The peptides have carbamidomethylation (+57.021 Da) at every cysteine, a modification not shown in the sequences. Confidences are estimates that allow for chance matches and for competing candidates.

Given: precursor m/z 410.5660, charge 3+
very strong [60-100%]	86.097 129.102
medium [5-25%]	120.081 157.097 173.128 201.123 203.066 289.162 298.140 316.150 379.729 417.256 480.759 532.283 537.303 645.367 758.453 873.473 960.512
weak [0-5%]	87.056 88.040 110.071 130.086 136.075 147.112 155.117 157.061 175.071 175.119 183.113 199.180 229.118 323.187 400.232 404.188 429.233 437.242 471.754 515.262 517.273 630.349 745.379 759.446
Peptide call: GVLSDLLDNRK
Assignment confidence: 99%
Competing matches: -
Monoisotopic mass: 1228.6776 Da
Mass error: -1.1 ppm
Intensity explained: 89%
Backbone bonds with an ion: 8 of 10
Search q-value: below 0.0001
Source protein: ATP synthase subunit b, chloroplastic (atpF, Q2PMS9)
Species: Glycine max
Neutral mass: 1228.676 Da
Peak assignments:
* 86.097 = L/I immonium
* 87.056 = N immonium
* 88.040 = D immonium
* 129.102 = a2
* 130.086 = y1-17
* 147.112 = y1
* 157.097 = b2
* 173.128 = int. LS-28
* 175.071 = int. SD-28
* 183.113 = int. LS-18
* 201.123 = int. LS
* 203.066 = int. SD
* 229.118 = int. DL
* 298.140 = int. LSD-18
* 316.150 = int. LSD
* 323.187 = y5(2+)
* 379.729 = y6(2+)
* 400.232 = y3-17
* 417.256 = y3
* 429.233 = int. LSDL
* 437.242 = y7(2+)
* 471.754 = y8-18(2+)
* 480.759 = y8(2+)
* 515.262 = y4-17
* 532.283 = y4
* 537.303 = y9(2+)
* 645.367 = y5
* 758.453 = y6
* 873.473 = y7
* 960.512 = y8

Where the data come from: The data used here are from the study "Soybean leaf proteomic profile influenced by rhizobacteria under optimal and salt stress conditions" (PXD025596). Sample origin: Glycine max. Cleavage enzyme: trypsin. MS/MS acquired on Q Exactive HF.